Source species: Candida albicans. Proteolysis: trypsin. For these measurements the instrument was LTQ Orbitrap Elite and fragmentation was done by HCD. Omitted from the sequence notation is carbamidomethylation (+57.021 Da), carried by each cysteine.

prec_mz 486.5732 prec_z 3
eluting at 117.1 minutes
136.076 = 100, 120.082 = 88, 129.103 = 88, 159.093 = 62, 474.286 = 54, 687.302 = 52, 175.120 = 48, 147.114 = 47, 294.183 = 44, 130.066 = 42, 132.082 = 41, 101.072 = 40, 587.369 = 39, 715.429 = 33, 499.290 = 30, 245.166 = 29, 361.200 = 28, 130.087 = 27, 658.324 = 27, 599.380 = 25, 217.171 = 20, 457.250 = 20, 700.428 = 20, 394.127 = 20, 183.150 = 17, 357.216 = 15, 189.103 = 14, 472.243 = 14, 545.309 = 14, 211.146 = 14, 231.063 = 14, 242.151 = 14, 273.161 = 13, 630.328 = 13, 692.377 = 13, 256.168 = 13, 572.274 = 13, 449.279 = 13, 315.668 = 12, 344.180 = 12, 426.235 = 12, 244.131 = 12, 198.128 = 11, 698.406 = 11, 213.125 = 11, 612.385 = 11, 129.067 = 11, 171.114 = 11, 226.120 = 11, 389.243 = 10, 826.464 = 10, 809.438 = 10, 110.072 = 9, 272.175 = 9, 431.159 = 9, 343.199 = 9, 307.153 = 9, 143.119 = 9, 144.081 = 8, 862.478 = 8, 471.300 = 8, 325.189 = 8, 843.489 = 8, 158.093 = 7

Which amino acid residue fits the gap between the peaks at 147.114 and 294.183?
Difference 147.069, in line with phenylalanine (F) (residue mass 147.068).

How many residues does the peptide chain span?
It contains 11 residues.

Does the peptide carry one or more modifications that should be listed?
Negative.

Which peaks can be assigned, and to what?
147.114 y1
294.183 y2
457.250 y3
572.274 y4
687.302 y5
357.216 b3
472.243 b4
658.324 b5
129.103 y1-H2O
130.087 y1-NH3
211.146 b2-NH3
630.328 a5
394.127 internal-DDY
431.159 internal-EDW
120.082 imm F
136.076 imm Y
159.093 imm W

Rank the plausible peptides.
KVEDWIDDYFK
How sure: 99%
Probably co-isolated: DKVGVLQQILWR (3+, m/z 485.62): y1 175.120, b2 244.131, b3 343.199, y2 361.200, y3 474.286, b5 499.290, y4 587.369, y5 715.429, y6 843.489